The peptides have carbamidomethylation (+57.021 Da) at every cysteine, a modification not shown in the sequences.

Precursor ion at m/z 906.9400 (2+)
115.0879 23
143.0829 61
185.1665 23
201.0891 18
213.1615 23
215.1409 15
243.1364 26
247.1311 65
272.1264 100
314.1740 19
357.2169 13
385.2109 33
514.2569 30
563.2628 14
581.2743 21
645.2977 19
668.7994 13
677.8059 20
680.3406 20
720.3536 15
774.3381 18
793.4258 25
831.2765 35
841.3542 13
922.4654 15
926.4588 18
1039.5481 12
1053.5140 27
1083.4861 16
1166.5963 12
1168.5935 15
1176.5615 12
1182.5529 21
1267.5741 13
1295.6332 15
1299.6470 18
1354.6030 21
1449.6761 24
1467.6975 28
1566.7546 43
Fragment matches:
ion	m/z
y2	247.1311
y8	926.4588
y9	1039.5481
y10	1168.5935
y11	1299.6470
b2	143.0829
b3	272.1264
b4	385.2109
b5	514.2569
b6	645.2977
b7	774.3381
b11	1267.5741
b12	1354.6030
b12++	677.8059
b13	1467.6975
b14	1566.7546
b12-H2O++	668.7994
b13-H2O	1449.6761
a2	115.0879
a4	357.2169
internal LV-CO	185.1665
internal AE	201.0891
internal LV	213.1615
internal EL-CO	215.1409
internal EL	243.1364
internal AEL	314.1740
Top candidate: AAELEMELNEHSLVID 0.90
Modified residues: none
Explained intensity: 73%
Backbone bonds with an ion: 11 of 15
Protein match: Prefoldin subunit 2 (PFDN2, Q9UHV9)
Protein positions: 44-59
Species: Homo sapiens
Residues whose order the peaks leave open: N9-H11, I15-D16

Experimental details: Sample origin: Homo sapiens. Dissociation method: HCD.